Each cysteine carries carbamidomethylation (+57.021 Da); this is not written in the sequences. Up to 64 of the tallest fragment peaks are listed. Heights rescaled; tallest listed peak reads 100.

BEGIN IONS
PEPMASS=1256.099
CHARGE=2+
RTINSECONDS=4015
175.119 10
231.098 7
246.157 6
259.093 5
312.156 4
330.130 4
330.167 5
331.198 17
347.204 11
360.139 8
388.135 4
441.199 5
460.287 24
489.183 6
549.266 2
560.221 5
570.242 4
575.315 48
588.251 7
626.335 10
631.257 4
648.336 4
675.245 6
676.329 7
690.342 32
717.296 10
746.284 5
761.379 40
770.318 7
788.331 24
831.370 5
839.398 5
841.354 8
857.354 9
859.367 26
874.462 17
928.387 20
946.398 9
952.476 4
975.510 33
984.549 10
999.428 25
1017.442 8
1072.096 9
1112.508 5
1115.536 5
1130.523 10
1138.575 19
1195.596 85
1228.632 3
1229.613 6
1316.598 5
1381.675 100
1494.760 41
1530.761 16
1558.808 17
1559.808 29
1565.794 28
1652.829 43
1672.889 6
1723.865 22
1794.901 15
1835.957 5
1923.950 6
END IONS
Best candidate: DITEEEAASAIWGYTIAN(+0.98)DITAR
Probability: 99%
Chemical formula: C109H167N27O41 | Calculated mass: 2510.1813 Da | Share of listed intensity explained: 81% | Cleavages seen: 19 of 22 | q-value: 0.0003 | Species: Synechocystis sp. | Observed mass: 2510.183 Da
Identified fragments: 175.119 -> y1, 231.098 -> internal-TE, 246.157 -> y2, 259.093 -> internal-EE, 312.156 -> b3-H2O, 330.130 -> internal-EEA, 330.167 -> b3, 347.204 -> y3, 360.139 -> internal-TEE, 388.135 -> internal-EEE, 441.199 -> b4-H2O, 460.287 -> y4, 489.183 -> internal-TEEE, 570.242 -> b5-H2O, 575.315 -> y5, 588.251 -> b5, 690.342 -> y6, 717.296 -> b6, 761.379 -> y7, 770.318 -> b7-H2O, 788.331 -> b7, 831.370 -> a8, 841.354 -> b8-H2O, 859.367 -> b8, 874.462 -> y8, 928.387 -> b9-H2O, 946.398 -> b9, 975.510 -> y9, 999.428 -> b10-H2O, 1017.442 -> b10, 1112.508 -> b11-H2O, 1130.523 -> b11, 1138.575 -> y10, 1195.596 -> y11, 1316.598 -> b12, 1381.675 -> y12, 1494.760 -> y13, 1565.794 -> y14, 1652.829 -> y15, 1723.865 -> y16, 1794.901 -> y17, 1923.950 -> y18

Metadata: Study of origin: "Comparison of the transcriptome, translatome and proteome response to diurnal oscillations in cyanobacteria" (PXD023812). Source organism: Synechocystis sp. PCC 6803 substr. GT-I. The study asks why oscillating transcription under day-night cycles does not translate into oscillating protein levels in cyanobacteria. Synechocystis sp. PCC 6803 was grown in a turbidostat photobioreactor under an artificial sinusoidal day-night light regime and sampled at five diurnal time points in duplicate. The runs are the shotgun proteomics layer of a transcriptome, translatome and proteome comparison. Recorded for this sample: strain: PCC 6803 substrain GT-I; material: cells; medium: BG-11; setting: turbidostat photobioreactor, artificial day-night light regime, 7% CO2. The digesting enzyme was trypsin. Recorded with HCD fragmentation (instrument: Q Exactive HF).